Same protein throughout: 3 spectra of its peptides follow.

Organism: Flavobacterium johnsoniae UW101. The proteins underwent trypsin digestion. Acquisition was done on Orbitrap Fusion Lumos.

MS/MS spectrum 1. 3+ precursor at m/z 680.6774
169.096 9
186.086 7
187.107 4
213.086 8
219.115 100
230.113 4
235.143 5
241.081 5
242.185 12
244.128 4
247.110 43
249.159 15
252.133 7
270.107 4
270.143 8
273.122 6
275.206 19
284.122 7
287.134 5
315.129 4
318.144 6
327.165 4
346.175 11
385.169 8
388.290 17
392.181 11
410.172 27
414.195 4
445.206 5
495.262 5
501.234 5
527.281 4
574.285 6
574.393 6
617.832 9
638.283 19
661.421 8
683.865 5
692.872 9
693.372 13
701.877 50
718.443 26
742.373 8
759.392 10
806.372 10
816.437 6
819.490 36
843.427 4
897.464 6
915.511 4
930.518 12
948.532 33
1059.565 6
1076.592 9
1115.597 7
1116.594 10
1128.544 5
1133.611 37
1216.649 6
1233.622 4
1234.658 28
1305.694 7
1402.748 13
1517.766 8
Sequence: M(ox)VYIDPATGQETGSSVIKK [almost certain]
Assignments: {"169.096": "PA internal", "186.086": "GQ internal", "187.107": "SV internal", "213.086": "DP internal", "219.115": "a2+", "230.113": "ATG internal", "242.185": "IK internal", "247.110": "b2+", "252.133": "PAT-H2O internal", "270.143": "PAT internal", "275.206": "y2+", "284.122": "DPA internal", "287.134": "TGQ internal", "315.129": "GQE internal", "327.165": "PATG internal", "346.175": "b3-CH4SO+", "385.169": "DPAT internal", "388.290": "y3+", "392.181": "YID internal", "410.172": "b3+", "574.285": "b5-CH4SO+", "574.393": "y5+", "617.832": "y12++", "638.283": "b5+", "661.421": "y6+", "692.872": "y14-H2O++", "693.372": "y14-H2O++ isotope", "701.877": "y14++", "718.443": "y7+", "742.373": "b7-CH4SO+", "759.392": "y15++", "806.372": "b7+", "819.490": "y8+", "897.464": "y17++", "930.518": "y9-H2O+", "948.532": "y9+", "1059.565": "y10-NH3+", "1076.592": "y10+", "1115.597": "y11-H2O+", "1116.594": "y11-NH3+", "1133.611": "y11+", "1216.649": "y12-H2O+", "1234.658": "y12+", "1305.694": "y13+", "1402.748": "y14+", "1517.766": "y15+"}

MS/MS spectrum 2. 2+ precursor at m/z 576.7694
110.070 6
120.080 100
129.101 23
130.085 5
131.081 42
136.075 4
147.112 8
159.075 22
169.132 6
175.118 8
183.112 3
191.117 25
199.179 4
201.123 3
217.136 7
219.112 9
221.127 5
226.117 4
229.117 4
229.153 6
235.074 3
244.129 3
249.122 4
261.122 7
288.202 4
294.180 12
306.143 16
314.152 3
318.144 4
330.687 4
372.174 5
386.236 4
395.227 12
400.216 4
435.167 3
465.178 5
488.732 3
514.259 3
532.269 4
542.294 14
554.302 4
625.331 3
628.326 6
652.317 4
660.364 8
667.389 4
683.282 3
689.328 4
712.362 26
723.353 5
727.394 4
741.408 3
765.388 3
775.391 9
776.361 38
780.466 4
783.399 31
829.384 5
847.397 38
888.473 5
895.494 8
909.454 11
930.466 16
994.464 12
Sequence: SAFASM(ox)FTFK [almost certain]
Assignments: {"120.080": "immonium F", "129.101": "y1-H2O+", "130.085": "y1-NH3+", "131.081": "a2+", "147.112": "y1+", "159.075": "b2+", "191.117": "AF-CO internal", "219.112": "AF internal", "221.127": "FT-CO internal", "235.074": "SM(ox) internal", "249.122": "FT internal", "294.180": "y2+", "306.143": "b3+", "395.227": "y3+", "488.732": "y8-H2O++", "542.294": "y4+", "625.331": "y5-CH4SO+", "689.328": "y5+", "712.362": "y6-CH4SO+", "776.361": "y6+", "783.399": "y7-CH4SO+", "829.384": "y7-H2O+", "847.397": "y7+", "930.466": "y8-CH4SO+", "994.464": "y8+"}

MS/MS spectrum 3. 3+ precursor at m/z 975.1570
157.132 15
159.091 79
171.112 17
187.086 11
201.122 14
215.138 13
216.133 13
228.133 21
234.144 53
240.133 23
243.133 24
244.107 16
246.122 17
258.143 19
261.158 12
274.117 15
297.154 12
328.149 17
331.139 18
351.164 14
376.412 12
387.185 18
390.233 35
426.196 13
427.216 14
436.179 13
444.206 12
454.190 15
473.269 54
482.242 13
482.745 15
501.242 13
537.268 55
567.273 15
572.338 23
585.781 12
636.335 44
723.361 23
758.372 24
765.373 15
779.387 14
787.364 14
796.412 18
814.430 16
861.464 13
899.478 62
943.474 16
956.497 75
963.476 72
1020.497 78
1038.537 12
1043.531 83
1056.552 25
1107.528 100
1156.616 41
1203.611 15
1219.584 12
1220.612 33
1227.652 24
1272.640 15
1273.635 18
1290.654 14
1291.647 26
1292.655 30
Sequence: EKELNSIELFSWGVALSGPTEVM(ox)GVSK [almost certain]
Assignments: {"159.091": "immonium W", "171.112": "VA internal", "201.122": "SI internal", "215.138": "EL-CO internal", "216.133": "y2-H2O+", "228.133": "LN internal", "234.144": "y2+", "240.133": "b2-H2O+", "243.133": "EL internal", "244.107": "WG internal", "246.122": "SW-CO internal", "258.143": "b2+", "261.158": "LF internal", "274.117": "SW internal", "328.149": "PTE internal", "331.139": "SWG internal", "387.185": "b3+", "390.233": "y4+", "427.216": "PTEV internal", "444.206": "ELNS internal", "473.269": "y5-CH4SO+", "482.242": "y9++", "482.745": "y9++ isotope", "537.268": "y5+", "572.338": "y6-CH4SO+", "636.335": "y6+", "758.372": "b13-H2O++", "765.373": "y7+", "796.412": "b7-H2O+", "814.430": "b7+", "899.478": "y9-CH4SO+", "943.474": "b8+", "956.497": "y10-CH4SO+", "963.476": "y9+", "1020.497": "y10+", "1038.537": "b9-H2O+", "1043.531": "y11-CH4SO+", "1056.552": "b9+", "1107.528": "y11+", "1156.616": "y12-CH4SO+", "1203.611": "b10+", "1220.612": "y12+", "1227.652": "y13-CH4SO+", "1272.640": "b11-H2O+", "1273.635": "b11-NH3+", "1290.654": "b11+", "1291.647": "y13+", "1292.655": "y13+ isotope"}

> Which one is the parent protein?
Pyrrolo-quinoline quinone repeat domain-containing protein (Fjoh_0237, A5FNF3).

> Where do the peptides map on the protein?
SAFASMFTFK (180-189), EKELNSIELFSWGVALSGPTEVMGVSK (442-468), MVYIDPATGQETGSSVIKK (516-534).

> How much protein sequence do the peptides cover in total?
Coverage 9% (56/635 residues).